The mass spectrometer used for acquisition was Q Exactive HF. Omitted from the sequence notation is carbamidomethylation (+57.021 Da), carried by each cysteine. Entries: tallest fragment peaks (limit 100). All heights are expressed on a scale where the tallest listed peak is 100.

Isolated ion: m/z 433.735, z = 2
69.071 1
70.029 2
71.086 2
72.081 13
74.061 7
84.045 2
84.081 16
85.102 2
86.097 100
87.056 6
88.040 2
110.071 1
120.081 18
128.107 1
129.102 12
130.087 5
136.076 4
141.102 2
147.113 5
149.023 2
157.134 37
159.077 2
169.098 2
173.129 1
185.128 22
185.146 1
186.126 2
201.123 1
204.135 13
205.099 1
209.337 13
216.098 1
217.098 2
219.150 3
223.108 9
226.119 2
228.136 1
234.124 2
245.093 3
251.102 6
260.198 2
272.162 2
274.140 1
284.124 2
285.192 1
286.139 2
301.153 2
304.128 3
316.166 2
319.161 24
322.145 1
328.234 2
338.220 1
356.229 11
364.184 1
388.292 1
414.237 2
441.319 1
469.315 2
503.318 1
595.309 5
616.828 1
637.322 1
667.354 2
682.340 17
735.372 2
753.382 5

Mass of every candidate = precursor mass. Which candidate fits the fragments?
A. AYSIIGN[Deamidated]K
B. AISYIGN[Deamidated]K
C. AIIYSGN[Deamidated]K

AISYIGN[Deamidated]K, choice B. Per candidate, the matched b and y ions number 3 for A, 6 for B and 4 for C.

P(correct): 0.95
Peak assignments: 86.097 is immonium L/I, 157.134 is a2, 319.161 is y3, 185.128 is b2, 682.340 is y6, 84.081 is immonium K-NH3, 129.102 is y1-H2O, 223.108 is int(SY-CO), 251.102 is int(SY), 130.087 is y1-NH3, 595.309 is y5, 147.113 is y1, 136.076 is immonium Y, 272.162 is b3, 286.139 is int(IGN[Deamidated]), 414.237 is y4-H2O, 301.153 is y3-H2O, 173.129 is int(IS-CO), 201.123 is int(IS), 364.184 is int(ISY)